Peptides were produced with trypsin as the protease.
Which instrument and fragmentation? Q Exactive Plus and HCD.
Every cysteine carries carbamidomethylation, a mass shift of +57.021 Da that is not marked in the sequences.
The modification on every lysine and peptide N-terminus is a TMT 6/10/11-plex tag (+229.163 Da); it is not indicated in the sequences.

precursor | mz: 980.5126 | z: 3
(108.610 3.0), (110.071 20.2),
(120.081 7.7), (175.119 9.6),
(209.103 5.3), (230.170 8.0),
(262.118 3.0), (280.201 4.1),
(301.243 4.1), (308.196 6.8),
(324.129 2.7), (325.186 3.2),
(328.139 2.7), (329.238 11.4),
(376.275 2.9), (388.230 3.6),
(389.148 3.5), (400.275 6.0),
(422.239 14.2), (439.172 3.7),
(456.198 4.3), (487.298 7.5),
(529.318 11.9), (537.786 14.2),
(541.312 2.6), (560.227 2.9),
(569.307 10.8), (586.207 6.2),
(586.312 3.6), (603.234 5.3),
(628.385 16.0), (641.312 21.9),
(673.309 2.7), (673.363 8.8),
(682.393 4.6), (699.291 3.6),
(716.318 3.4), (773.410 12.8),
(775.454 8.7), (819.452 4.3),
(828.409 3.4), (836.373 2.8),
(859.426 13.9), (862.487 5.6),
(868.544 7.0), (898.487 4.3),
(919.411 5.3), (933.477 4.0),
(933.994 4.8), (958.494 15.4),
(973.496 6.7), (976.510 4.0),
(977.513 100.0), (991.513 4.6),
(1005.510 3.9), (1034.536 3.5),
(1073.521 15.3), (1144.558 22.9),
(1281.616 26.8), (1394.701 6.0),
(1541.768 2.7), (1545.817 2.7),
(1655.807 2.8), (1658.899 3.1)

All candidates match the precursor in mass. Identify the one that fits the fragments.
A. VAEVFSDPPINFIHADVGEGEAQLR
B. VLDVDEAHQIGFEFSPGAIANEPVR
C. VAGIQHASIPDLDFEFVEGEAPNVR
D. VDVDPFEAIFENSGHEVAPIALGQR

VAEVFSDPPINFIHADVGEGEAQLR, option A.

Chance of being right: 0.99
Fragment ions: 175.119 y1 +R, 487.298 y4 +AQL, 673.363 y6 +GE, 859.426 y8 +GE, 958.494 y9 +V, 1073.521 y10 +D, 1144.558 y11 +A, 1281.616 y12 +H, 641.312 y12^2, 1394.701 y13 +I, 1541.768 y14 +F, 1655.807 y15 +N, 828.409 y15^2, 933.477 y17^2 +PI, 329.238 b1 +V, 400.275 b2 +A, 529.318 b3 +E, 628.385 b4 +V, 775.454 b5 +F, 862.487 b6 +S, 977.513 b7 +D, 1545.817 b12, 1658.899 b13 +I, 898.487 b14^2 +H, 933.994 b15^2 +A, 991.513 b16^2 +D, 973.496 y18-NH3^2, 301.243 a1, 209.103 internal HA, 262.118 internal NF, 308.196 internal PPI, 324.129 internal HAD, 325.186 internal PIN, 422.239 internal PPIN, 569.307 internal PPINF, 682.393 internal PPINFI, 110.071 imm(H), 120.081 imm(F), 230.170 intact tag